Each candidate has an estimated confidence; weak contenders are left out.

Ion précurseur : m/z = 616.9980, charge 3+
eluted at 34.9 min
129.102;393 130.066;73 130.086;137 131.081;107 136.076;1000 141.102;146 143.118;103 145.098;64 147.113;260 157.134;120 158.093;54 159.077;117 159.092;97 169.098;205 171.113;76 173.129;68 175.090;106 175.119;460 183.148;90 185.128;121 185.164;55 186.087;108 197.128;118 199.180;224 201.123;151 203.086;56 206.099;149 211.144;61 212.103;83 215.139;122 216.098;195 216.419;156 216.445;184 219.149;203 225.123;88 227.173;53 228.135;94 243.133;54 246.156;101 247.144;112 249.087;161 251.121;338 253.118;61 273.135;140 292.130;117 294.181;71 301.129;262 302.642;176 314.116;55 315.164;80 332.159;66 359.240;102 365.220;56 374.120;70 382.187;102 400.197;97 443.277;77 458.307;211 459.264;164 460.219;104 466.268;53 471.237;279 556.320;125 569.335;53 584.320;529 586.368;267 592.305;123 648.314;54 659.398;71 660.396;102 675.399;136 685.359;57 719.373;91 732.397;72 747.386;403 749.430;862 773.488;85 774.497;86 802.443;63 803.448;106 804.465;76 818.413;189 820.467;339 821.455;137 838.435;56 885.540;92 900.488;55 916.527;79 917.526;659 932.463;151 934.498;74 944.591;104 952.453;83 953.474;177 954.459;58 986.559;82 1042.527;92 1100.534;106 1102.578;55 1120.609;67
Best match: HYVALYANPAYQVLAR (0.99)
Theoretical neutral mass: 1847.9683 Da; Backbone bonds with an ion: 14 of 15; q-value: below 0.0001; Protein's organism: Echinococcus multilocularis; Measured neutral mass: 1847.972 Da; Order not fixed by the main ion series: H1-Y2
Fragment matches:
136.076	Y immonium
141.102	int(PA-CO)
143.118	int(VA-CO)
157.134	int(AL-CO)
158.093	y1-NH3
169.098	int(PA)
171.113	int(VA)
175.119	y1
185.128	int(AL)
186.087	int(AN)
212.103	int(NP)
228.135	int(QV)
246.156	y2
273.135	a2
292.130	int(YQ)
301.129	b2
332.159	int(PAY)
359.240	y3
382.187	b3-H2O
400.197	b3
458.307	y4
459.264	y8(2+)
460.219	int(PAYQ)
471.237	b4
556.320	a5
569.335	y5-NH3
584.320	b5
586.368	y5
732.397	y6-NH3
747.386	b6
749.430	y6
803.448	y7-NH3
818.413	b7
820.467	y7
900.488	y8-NH3
917.526	y8
932.463	b8

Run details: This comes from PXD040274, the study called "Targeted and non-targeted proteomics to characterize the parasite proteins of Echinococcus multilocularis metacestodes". Sample species: Echinococcus multilocularis. Cleavage enzyme: trypsin. Fragmentation | HCD.